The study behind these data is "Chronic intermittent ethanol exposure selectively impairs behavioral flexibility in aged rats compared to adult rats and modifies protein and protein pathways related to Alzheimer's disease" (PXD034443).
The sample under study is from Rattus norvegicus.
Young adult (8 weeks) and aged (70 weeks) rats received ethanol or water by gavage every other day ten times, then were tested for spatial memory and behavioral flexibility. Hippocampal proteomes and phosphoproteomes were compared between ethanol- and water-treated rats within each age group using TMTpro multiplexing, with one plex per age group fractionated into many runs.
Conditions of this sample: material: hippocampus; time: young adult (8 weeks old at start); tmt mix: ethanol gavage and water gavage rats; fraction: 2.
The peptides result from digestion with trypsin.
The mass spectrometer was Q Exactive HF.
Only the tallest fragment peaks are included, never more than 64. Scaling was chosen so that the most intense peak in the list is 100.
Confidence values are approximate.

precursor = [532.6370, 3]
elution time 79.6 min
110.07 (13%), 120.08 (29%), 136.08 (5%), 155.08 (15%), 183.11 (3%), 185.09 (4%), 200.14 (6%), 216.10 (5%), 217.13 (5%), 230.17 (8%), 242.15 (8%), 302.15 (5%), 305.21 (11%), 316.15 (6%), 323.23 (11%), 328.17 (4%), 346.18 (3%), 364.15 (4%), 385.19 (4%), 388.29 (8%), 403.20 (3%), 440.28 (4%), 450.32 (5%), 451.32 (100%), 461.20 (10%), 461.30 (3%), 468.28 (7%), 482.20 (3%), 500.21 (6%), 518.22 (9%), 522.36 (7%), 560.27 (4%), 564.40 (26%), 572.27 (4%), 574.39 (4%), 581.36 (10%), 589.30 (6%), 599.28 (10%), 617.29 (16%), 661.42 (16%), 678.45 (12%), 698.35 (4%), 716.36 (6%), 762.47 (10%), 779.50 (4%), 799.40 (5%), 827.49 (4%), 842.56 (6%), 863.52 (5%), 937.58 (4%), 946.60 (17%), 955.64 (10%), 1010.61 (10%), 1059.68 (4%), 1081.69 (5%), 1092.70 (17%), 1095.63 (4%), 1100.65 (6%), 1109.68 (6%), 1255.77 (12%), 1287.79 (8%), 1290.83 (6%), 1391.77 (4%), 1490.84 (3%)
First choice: GPFTDVVTTNLK[+304.2071]
Certainty: very strong
Lower-ranked matches: none
Matched intensity: 58% | Bonds covered: 10 of 11 | Order not shown by the fragments: G1-P2
Explained peaks: 451.32 y1 | 564.40 y2 | 678.45 y3 | 779.50 y4 | 155.08 b2 | 302.15 b3 | 403.20 b4 | 518.22 b5 | 617.29 b6 | 716.36 b7 | 661.42 y3-NH3 | 762.47 y4-NH3 | 863.52 y5-NH3 | 385.19 b4-H2O | 500.21 b5-H2O | 599.28 b6-H2O | 698.35 b7-H2O | 799.40 b8-H2O | 589.30 a6 | 216.10 int TN | 316.15 int TDV | 328.17 int PFT-H2O | 346.18 int PFT | 364.15 int FTD | 461.20 int PFTD | 560.27 int PFTDV | 120.08 imm. F | 305.21 intact tag